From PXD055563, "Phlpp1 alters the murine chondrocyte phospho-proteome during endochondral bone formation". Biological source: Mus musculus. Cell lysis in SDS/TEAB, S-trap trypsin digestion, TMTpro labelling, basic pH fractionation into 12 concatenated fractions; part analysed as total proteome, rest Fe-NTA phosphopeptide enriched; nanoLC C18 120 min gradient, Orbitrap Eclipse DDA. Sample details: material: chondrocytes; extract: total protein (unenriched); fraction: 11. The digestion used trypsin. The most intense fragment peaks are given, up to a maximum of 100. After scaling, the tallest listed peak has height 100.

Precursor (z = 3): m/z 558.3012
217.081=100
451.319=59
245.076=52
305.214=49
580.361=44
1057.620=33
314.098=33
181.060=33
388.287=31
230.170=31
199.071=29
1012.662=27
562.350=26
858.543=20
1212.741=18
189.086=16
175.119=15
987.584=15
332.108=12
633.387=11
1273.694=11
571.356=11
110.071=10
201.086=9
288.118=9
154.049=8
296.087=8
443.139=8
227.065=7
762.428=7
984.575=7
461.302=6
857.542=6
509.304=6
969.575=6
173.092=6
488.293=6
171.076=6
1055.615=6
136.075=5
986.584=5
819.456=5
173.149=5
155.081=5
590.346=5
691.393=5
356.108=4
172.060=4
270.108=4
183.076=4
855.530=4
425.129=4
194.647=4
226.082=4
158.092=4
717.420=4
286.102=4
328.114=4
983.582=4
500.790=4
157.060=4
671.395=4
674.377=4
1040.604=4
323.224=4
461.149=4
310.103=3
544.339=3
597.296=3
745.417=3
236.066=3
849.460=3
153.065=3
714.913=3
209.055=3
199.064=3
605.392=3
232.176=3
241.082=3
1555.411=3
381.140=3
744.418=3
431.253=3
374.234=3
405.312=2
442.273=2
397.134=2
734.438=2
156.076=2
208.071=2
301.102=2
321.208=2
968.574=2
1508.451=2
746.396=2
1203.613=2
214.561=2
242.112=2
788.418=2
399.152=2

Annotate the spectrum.
173.092  internal EA-CO
183.076  internal EA-H2O
201.086  internal EA
217.081  a(2)
227.065  b(2)-H2O
245.076  b(2)
270.108  internal SEA-H2O
288.118  internal SEA
305.214  intact tag
314.098  b(3)-H2O
332.108  b(3)
443.139  b(4)-H2O
451.319  y(1)
461.149  b(4)
562.350  y(2)-H2O
571.356  y(4)(2+)
580.361  y(2)
633.387  internal AEK(tmtpro)
671.395  y(6)(2+)
691.393  internal EK(tmtpro)E
714.913  y(7)(2+)
762.428  internal EAEK(tmtpro)
1012.662  y(3)
1212.741  y(5)

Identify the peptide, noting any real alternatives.
DESEAEK(tmtpro)EK(tmtpro)
Reliability: 0.99

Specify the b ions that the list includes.
b2, b3 and b4.

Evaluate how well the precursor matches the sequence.
Taking 558.3010 as the calculated m/z, the error equals +0.3 ppm.

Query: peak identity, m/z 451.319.
For m/z 451.319, the assignment is y(1): the last residue (K), charge 1+.

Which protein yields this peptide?
Protein RCC2 (Rcc2, Q8BK67), residues 500 to 508.